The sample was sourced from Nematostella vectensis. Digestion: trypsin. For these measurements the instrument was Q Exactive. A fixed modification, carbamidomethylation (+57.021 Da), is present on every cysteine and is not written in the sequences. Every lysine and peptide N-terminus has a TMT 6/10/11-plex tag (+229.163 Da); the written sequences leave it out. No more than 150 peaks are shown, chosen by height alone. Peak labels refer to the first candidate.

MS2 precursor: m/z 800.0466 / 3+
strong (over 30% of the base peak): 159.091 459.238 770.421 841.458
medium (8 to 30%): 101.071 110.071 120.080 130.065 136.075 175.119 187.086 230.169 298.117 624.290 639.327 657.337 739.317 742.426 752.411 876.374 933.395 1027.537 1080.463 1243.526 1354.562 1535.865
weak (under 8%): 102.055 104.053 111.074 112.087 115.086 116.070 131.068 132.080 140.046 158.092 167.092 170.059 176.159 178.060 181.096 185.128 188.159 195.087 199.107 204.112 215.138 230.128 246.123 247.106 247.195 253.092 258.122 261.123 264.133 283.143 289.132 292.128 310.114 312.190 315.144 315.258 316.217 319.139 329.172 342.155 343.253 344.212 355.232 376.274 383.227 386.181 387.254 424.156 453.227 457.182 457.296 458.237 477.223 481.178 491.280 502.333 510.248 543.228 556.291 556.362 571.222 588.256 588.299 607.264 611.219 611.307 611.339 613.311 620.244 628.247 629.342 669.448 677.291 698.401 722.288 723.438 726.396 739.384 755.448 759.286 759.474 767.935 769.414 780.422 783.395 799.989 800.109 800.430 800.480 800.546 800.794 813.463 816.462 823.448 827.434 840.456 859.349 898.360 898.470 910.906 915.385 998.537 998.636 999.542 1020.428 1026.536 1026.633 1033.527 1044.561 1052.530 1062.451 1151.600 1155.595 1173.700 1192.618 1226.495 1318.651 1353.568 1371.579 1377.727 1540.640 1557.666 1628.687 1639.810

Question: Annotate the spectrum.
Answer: 175.119 (y1), 453.227 (y3), 510.248 (y4), 624.290 (y5), 739.317 (y6), 876.374 (y7), 933.395 (y8), 1080.463 (y9), 1243.526 (y10), 1371.579 (y11), 1557.666 (y12), 1628.687 (y13), 344.212 (b1), 459.238 (b2), 556.291 (b3), 657.337 (b4), 770.421 (b5), 841.458 (b6), 1027.537 (b7), 1155.595 (b8), 1318.651 (b9), 158.092 (y1-NH3), 289.132 (y2-NH3), 607.264 (y5-NH3), 722.288 (y6-NH3), 859.349 (y7-NH3), 915.385 (y8-H2O), 1062.451 (y9-H2O), 1226.495 (y10-NH3), 1353.568 (y11-H2O), 1354.562 (y11-NH3), 677.291 (y11-H2O++), 1540.640 (y12-NH3), 639.327 (b4-H2O), 752.411 (b5-H2O), 823.448 (b6-H2O), 316.217 (a1), 629.342 (a4), 742.426 (a5), 813.463 (a6), 999.542 (a7), 167.092 (int GH-CO), 181.096 (int PT-H2O), 185.128 (int LA), 195.087 (int GH), 199.107 (int PT), 215.138 (int TL), 230.128 (int AW-CO), 253.092 (int HD), 258.122 (int AW), 264.133 (int QY-CO), 292.128 (int QY), 310.114 (int GHD), 312.190 (int PTL), 315.144 (int WQ), 319.139 (int NGF), 342.155 (int FGH), 383.227 (int PTLA), 386.181 (int AWQ), 424.156 (int GHDN), 457.182 (int FGHD), 101.071 (Q immonium), 104.053 (M immonium), 110.071 (H immonium), 112.087 (R-NH3 immonium), 120.080 (F immonium), 136.075 (Y immonium), 159.091 (W immonium), 230.169 (tag ion), 111.074 (H immonium M+1)

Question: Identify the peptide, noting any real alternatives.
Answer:
  NDPTLAWQYFGHDNGFMR 99%

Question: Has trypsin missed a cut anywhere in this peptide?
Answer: None.